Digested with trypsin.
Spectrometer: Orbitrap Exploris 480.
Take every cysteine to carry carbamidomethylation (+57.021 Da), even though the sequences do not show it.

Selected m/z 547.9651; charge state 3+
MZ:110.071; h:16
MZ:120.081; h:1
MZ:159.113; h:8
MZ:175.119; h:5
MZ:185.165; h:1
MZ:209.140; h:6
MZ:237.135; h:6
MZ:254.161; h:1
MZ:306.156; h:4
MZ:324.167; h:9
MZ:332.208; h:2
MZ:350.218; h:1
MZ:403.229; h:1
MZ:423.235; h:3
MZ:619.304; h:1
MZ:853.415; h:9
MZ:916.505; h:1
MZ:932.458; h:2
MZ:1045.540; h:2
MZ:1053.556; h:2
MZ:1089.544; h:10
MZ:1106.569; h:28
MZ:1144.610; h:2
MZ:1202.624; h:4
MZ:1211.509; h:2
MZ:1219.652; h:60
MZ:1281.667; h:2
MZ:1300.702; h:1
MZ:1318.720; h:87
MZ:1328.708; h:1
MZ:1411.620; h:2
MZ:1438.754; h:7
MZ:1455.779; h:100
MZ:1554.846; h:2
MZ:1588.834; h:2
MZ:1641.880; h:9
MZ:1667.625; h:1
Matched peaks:
- 175.119: y1
- 403.229: y3
- 619.304: y5
- 853.415: y7
- 1106.569: y9
- 1219.652: y10
- 1318.720: y11
- 1455.779: y12
- 1554.846: y13
- 324.167: b3
- 423.235: b4
- 1089.544: y9-NH3
- 1202.624: y10-NH3
- 1300.702: y11-H2O
- 1438.754: y12-NH3
- 306.156: b3-H2O
- 159.113: a2
- 1641.880: parent
- 209.140: internal VH-CO
- 237.135: internal VH
- 254.161: internal PR
- 350.218: internal HVI
- 110.071: immonium H
Sequence: SVHVIPRPHSEVER [0.99]
Mods: none
Chemical formula: C71H116N24O21
Calculated mass: 1640.8747 Da
Precursor mass error: -0.7 ppm
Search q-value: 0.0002
Cleavage: one end was not made by the enzyme
Order taken from the database: P6-R7, P8-H9, S10-E11, V12-E13